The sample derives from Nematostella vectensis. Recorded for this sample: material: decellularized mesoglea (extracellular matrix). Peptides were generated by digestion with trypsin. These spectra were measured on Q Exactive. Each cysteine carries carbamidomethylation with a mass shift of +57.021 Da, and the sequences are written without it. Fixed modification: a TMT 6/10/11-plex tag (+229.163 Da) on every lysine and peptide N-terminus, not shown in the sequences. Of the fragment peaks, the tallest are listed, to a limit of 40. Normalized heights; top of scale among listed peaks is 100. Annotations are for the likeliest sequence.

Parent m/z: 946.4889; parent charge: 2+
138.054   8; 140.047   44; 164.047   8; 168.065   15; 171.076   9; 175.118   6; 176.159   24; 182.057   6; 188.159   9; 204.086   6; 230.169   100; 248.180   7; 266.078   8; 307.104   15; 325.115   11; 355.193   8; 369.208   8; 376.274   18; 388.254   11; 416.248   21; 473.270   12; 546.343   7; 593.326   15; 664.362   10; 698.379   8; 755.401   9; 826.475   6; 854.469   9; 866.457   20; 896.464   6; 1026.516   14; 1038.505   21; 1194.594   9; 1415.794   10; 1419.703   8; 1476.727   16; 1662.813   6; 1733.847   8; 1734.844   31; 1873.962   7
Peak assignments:
230.169: whole tag
416.248: b1
1038.505: y8
866.457: y6
376.274: y1
1476.727: y13
593.326: y3
1026.516: b8
473.270: b2
388.254: a1
664.362: y4
755.401: b5
1194.594: y10
854.469: b6
1419.703: y12
698.379: b4
826.475: a6
Peptide call: WGPQGVGDTTAGCK (very high, 99%)
Modified residues: only the fixed ones
Chemical formula: C76[13C]8H132N20[15N]2O25S
Mass error: -1.7 ppm
Bonds covered: 9 of 13
Organism: Nematostella vectensis
Neutral mass: 1890.963 Da
Residues the ladder does not order: P3-Q4, G7-D8, G12-C13